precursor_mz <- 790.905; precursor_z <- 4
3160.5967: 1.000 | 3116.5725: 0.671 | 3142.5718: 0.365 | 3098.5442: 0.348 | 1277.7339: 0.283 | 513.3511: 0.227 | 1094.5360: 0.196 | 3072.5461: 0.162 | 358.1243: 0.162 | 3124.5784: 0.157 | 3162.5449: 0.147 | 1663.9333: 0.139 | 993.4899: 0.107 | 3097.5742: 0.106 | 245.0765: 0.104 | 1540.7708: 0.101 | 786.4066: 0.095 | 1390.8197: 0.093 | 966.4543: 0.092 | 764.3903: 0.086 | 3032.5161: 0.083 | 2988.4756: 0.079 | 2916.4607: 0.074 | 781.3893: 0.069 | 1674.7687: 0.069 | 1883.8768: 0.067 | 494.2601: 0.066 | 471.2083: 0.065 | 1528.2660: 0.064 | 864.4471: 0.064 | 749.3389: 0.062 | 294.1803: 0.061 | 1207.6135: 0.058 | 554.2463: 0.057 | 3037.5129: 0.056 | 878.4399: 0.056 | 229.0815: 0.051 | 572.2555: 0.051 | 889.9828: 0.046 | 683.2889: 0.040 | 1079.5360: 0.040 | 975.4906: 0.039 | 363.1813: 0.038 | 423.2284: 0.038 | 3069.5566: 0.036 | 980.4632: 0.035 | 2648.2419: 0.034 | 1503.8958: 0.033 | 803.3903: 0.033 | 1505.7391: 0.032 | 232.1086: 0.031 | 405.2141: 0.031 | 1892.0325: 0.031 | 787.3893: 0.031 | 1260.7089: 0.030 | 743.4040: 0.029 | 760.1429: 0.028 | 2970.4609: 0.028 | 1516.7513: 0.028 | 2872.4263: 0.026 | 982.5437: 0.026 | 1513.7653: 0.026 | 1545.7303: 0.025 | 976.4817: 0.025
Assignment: KDGSASGTTLLEALDC[Carbamidomethyl]ILPPTRPTDKPLR and a calcium ion in place of two protons (+37.947 Da), position not fixed by the fragments
Reliability: 0.40
Also possible: none
Neutral mass: 3159.591 Da
Interpreted peaks: 513.35 [y4], 749.34 [b15²⁺], 786.41 [p-H2O⁴⁺], 889.98 [y15²⁺], 1260.71 [y11-NH3], 1277.73 [y11], 1390.82 [y12], 1503.90 [y13], 1516.75 [y28²⁺], 1663.93 [y14], 1883.88 [b18], 1892.03 [y16], 2648.24 [b25], 3032.52 [y28], 3160.60 [p]

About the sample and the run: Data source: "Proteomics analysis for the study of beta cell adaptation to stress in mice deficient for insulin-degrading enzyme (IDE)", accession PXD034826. Derived from Mus musculus. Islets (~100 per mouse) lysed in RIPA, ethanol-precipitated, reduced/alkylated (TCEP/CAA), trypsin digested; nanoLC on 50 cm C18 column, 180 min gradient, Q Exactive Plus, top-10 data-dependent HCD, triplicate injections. Sample details: strain: NOD; material: pancreatic islets. Enzymatic digestion was performed using trypsin. Processing: isotope clusters collapsed and converted to charge 1; other peaks left as measured.